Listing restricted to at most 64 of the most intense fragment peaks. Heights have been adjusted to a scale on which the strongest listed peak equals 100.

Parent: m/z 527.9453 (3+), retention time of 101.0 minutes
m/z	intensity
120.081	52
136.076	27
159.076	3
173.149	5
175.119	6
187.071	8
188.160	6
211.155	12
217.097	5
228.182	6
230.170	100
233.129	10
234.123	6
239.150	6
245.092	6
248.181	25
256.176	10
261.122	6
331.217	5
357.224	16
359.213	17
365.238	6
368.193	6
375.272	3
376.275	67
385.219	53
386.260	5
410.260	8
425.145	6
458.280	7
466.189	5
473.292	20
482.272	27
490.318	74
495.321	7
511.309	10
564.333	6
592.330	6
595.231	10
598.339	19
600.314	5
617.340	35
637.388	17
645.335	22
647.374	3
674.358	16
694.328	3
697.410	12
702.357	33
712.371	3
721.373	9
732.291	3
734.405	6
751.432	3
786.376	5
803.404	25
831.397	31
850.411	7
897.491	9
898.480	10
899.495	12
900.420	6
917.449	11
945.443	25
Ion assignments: b2-17(2+) (120.081), Imm-Y (136.076), int(GE-28) (159.076), int(GE) (187.071), a2 (228.182), whole tag (230.170), b4-17(2+) (233.129), b2-17 (239.150), b2 (256.176), int(PY) (261.122), a3 (357.224), b3-17 (368.193), y1 (376.275), b3 (385.219), y2-17 (473.292), b4 (482.272), y2 (490.318), a5 (617.340), y3 (637.388), b5 (645.335), a6 (674.358), b6 (702.357), y4-17 (734.405), y4 (751.432), a7 (803.404), b7 (831.397), a8 (917.449), b8 (945.443)
Candidate: RVEPYGENFNK[+229.1629]
Conf.: secure
Monoisotopic mass: 1580.8150 Da; Precursor mass error: -0.6 ppm; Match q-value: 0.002; Protein: Apolipoprotein A-IV (APOA4, P06727); Location: 306-316; Measured neutral mass: 1580.814 Da

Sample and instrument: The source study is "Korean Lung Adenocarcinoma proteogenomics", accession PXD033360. The specimen is from Homo sapiens. Conditions of this sample: material: lung tissue; clinical group: never-smoker lung adenocarcinoma without EGFR or ALK alteration; extract: tryptic peptides, high-pH reversed-phase fraction, global proteome; fraction: 18. Proteins were digested with trypsin. The measurements used Q Exactive as the mass spectrometer and HCD for fragmentation.